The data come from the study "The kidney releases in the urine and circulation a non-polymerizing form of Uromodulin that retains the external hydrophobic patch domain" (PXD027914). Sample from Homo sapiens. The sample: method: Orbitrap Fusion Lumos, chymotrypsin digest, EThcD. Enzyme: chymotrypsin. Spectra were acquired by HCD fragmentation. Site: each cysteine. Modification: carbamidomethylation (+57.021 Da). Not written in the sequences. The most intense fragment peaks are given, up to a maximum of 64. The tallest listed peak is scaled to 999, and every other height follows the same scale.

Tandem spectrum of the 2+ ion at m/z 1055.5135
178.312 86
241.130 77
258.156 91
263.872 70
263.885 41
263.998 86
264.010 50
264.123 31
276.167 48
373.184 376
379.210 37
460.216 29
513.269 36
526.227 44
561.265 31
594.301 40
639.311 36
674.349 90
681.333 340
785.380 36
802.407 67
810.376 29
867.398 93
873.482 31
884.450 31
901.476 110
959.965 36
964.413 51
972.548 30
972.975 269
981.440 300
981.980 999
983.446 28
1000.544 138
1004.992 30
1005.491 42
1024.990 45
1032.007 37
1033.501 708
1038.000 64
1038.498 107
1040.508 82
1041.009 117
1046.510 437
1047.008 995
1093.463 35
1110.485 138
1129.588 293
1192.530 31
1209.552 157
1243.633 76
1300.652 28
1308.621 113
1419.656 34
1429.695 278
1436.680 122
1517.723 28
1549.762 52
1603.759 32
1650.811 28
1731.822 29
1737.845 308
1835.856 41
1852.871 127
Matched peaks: 1047.008 (prec-17^2+); 1046.510 (prec-18^2+); 373.184 (b3); 681.333 (y6); 1737.845 (y16); 981.440 (y9); 1129.588 (b10); 1429.695 (b13); 972.975 (b18^2+); 1209.552 (y11); 1000.544 (b9); 1110.485 (y10); 1852.871 (y17); 1436.680 (y13); 1308.621 (y12); 901.476 (b8); 867.398 (y8); 258.156 (b2); 674.349 (b6); 241.130 (b2-17); 1243.633 (b11); 802.407 (b7); 1549.762 (y14); 964.413 (y9-17); 1005.491 (y18^2+ isotope); 1835.856 (y17-17); 594.301 (y5); 379.210 (y3); 785.380 (b7-17); 1093.463 (y10-17); 1419.656 (y13-17); 1603.759 (b15); 873.482 (a8); 1192.530 (y11-17); 884.450 (b8-17); 561.265 (b5); 1004.992 (y18^2+); 972.548 (a9); 1731.822 (b16); 810.376 (y7); 460.216 (b4); 1300.652 (b12); 1650.811 (y15)
Interpretation: TRDSTIQVVENGESSQGRF (prob. 0.99)
Mods: none
Molecular formula: C86H140N28O34
Mass error: +1.8 ppm
Bonds covered: 17 of 18
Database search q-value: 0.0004
From protein: Uromodulin (UMOD, P07911)
Position in protein: 530-548
Measured neutral mass: 2109.012 Da
Cleavage: one end was not made by the enzyme